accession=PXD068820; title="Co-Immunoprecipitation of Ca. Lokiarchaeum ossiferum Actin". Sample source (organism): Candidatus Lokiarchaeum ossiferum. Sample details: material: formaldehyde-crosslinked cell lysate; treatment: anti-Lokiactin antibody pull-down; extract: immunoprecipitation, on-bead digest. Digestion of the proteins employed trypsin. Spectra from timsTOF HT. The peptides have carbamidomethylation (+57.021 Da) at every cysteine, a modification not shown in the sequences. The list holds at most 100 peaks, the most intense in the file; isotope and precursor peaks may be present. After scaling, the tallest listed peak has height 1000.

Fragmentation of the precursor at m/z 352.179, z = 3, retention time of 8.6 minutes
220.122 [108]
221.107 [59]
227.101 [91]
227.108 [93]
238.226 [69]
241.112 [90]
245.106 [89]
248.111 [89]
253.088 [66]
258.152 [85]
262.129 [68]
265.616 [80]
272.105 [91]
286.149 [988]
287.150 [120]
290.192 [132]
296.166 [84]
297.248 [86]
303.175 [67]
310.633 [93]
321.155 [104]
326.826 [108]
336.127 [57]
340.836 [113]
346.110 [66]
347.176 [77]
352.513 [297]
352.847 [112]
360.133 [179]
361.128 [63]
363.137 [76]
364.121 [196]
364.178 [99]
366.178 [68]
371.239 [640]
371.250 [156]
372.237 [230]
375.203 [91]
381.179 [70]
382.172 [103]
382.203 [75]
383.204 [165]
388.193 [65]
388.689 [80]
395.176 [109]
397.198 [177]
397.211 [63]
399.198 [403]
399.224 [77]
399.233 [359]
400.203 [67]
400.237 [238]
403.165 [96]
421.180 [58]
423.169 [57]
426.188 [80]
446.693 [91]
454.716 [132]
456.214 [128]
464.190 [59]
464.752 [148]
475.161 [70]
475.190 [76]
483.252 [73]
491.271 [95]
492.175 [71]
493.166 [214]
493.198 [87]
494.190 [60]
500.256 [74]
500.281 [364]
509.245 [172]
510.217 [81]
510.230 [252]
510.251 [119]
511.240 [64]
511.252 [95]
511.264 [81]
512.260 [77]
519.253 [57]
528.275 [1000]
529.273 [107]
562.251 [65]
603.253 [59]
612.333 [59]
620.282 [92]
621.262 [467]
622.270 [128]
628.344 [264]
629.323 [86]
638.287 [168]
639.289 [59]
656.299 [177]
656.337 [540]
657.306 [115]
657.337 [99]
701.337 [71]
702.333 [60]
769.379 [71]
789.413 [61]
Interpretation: REIEQHDK
Estimated confidence: 0.99
Modified residues: none | Formula: C43H71N15O16 | Calculated monoisotopic mass: 1053.5203 Da | Matched intensity: 46% | Source protein: Phage protein (NEF87_002417, A0ABY6HUU8) | Organism: Candidatus Lokiarchaeum | Measured neutral mass: 1053.515 Da | Order not shown by the fragments: R1-E2
Ion assignments:
* 399.198 = y(3)
* 656.299 = y(5)
* 769.379 = y(6)
* 286.149 = b(2)
* 399.233 = b(3)
* 528.275 = b(4)
* 656.337 = b(5)
* 397.198 = b(6)^2+
* 454.716 = b(7)^2+
* 382.172 = y(3)-NH3
* 509.245 = y(4)-H2O
* 510.230 = y(4)-NH3
* 638.287 = y(5)-H2O
* 382.203 = b(3)-NH3
* 388.193 = b(6)-H2O^2+
* 388.689 = b(6)-NH3^2+
* 258.152 = a(2)
* 371.239 = a(3)
* 500.281 = a(4)
* 287.150 = b(2) isotope
* 400.203 = y(3) isotope
* 510.251 = y(4)-H2O isotope
* 529.273 = b(4) isotope
* 639.289 = y(5)-H2O isotope
* 657.306 = y(5) isotope
* 657.337 = b(5) isotope